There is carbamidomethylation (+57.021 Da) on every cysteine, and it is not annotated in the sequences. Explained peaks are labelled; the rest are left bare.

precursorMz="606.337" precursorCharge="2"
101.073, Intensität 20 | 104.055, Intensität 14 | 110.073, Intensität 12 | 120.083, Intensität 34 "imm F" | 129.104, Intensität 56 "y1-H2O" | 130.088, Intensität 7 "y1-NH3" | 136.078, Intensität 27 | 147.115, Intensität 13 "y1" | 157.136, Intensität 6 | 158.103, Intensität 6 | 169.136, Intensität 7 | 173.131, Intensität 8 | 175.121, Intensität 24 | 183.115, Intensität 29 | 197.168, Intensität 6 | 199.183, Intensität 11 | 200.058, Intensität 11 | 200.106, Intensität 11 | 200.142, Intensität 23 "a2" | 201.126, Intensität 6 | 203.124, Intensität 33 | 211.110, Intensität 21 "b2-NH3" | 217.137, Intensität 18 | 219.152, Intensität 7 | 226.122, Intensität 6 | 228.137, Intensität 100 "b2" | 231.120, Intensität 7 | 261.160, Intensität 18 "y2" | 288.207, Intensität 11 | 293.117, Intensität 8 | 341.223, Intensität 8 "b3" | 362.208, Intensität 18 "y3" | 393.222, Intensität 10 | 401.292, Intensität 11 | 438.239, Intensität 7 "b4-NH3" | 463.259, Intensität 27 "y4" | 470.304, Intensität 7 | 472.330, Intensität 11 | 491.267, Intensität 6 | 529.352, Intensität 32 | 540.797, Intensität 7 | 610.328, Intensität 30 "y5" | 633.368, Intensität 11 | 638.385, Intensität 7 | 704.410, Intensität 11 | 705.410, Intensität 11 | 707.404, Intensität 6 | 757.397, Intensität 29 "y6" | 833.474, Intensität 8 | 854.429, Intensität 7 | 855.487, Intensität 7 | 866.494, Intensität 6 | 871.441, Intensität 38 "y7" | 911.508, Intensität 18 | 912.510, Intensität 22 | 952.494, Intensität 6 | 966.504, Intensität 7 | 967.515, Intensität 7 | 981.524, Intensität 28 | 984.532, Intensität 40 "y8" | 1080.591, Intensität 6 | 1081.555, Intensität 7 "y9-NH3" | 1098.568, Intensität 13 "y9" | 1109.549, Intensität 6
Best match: LNLNFFTTNK (prob. 90%)
Molecular formula: C56H86N14O16
Calculated monoisotopic mass: 1210.6346 Da
Intensity explained: 47%
Bonds covered: 9 of 9
Residues the ladder does not order: none

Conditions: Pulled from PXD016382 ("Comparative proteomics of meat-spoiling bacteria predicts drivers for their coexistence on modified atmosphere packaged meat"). Proteins were proteolysed with trypsin. Fragmentation: HCD; instrument: Q Exactive HF-X.